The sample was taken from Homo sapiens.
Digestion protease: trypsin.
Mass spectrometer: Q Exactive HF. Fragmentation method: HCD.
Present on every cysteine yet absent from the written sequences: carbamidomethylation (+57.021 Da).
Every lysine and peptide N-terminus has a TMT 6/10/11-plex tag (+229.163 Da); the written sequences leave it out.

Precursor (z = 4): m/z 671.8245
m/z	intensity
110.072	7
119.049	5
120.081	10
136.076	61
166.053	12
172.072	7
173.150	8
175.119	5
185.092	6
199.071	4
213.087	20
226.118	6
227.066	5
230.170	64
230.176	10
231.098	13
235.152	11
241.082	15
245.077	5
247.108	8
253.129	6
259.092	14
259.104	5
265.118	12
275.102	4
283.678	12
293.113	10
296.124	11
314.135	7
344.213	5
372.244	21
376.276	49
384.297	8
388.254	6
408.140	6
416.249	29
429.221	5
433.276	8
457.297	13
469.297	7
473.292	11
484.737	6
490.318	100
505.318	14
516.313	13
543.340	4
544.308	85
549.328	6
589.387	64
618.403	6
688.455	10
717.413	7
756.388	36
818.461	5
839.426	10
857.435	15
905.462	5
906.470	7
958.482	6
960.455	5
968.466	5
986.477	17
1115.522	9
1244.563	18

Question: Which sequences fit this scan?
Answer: WQPDTEEEYEDSSGNVVNK
P(correct): 99%

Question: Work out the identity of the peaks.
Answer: 136.08: imm Y; 172.07: internal GN; 185.09: internal PD-CO; 213.09: internal PD; 226.12: internal QP; 227.07: internal ED-H2O; 230.17: cleaved tag; 231.10: internal TE; 241.08: internal EE-H2O; 245.08: internal ED; 259.09: internal EE; 259.10: internal SGN; 265.12: internal EY-CO; 275.10: internal EY-H2O; 293.11: internal EY; 296.12: internal PDT-H2O; 314.14: internal PDT; 376.28: y(1); 388.25: a(1); 408.14: internal YED; 416.25: b(1); 473.29: y(2)-NH3; 490.32: y(2); 516.31: a(2); 544.31: b(2); 589.39: y(3); 688.46: y(4); 756.39: b(4); 839.43: b(5)-H2O; 857.44: b(5); 958.48: a(6); 968.47: b(6)-H2O; 986.48: b(6); 1115.52: b(7); 1244.56: b(8)

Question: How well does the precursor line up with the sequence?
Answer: By calculation the m/z is 671.8237, which means an error of +1.3 ppm.

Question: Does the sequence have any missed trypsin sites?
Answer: None were missed.

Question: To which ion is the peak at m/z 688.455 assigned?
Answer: m/z 688.455 = y(4); the last 4 residues (VVNK), charge 1+.